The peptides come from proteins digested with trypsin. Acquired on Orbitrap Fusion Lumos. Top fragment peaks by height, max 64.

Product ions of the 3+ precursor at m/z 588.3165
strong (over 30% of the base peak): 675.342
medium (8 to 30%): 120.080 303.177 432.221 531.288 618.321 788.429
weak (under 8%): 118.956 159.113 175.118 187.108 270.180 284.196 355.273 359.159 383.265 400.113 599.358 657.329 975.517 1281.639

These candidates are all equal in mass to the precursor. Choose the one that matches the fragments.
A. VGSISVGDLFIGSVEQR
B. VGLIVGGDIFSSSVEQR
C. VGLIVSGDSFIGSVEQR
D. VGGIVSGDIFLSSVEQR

C, sequence VGLIVSGDSFIGSVEQR. Matched b and y ions: 8 for A, 7 for B, 10 for C and 5 for D.

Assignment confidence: very high, 99%
Peaks accounted for:
m/z 675.342: y6+
m/z 788.429: y7+
m/z 432.221: y3+
m/z 618.321: y5+
m/z 120.080: F immonium
m/z 531.288: y4+
m/z 303.177: y2+
m/z 270.180: b3+
m/z 383.265: b4+
m/z 657.329: y6-H2O+
m/z 975.517: b10+
m/z 355.273: a4+
m/z 175.118: y1+
m/z 284.196: int(GLI)
m/z 187.108: int(VS)
m/z 159.113: int(VS-CO)